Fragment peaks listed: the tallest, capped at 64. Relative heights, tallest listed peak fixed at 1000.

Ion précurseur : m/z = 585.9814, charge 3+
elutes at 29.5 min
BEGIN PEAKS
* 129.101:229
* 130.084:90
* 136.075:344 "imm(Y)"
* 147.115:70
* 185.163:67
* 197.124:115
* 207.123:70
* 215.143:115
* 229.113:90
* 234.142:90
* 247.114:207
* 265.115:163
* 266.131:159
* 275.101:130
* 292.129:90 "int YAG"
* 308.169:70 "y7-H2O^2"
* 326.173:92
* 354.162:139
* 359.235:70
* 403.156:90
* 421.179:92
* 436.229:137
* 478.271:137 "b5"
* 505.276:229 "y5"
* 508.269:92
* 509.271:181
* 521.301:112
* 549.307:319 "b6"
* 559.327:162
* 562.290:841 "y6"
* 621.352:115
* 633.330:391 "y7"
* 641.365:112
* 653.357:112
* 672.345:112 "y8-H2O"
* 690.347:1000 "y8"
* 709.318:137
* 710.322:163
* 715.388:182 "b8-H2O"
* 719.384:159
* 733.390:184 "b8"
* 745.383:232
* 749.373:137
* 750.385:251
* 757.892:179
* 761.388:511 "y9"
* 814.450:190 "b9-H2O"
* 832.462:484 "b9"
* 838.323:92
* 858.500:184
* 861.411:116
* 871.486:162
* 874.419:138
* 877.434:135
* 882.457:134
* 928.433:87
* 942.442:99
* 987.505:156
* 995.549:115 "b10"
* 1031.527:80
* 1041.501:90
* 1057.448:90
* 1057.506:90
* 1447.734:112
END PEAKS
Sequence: IAVGHAPSVYAGAGGSSVR
Est. probability: 90%
Calculated mass: 1754.9064 Da; Mass error: +9.1 ppm; Intensity explained: 46%; Bonds covered: 9 of 18; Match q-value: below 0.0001; Neutral mass: 1754.922 Da

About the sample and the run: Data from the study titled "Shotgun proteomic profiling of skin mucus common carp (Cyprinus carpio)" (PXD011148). The sample was prepared from Cyprinus carpio. The sample: material: skin mucus; treatment: Ichthyophthirius multifiliis exposure by cohabitation; time: 1 day post-exposure; group: exposed 1 day. Protein digestion was performed with trypsin. The peptides were measured on TripleTOF 5600.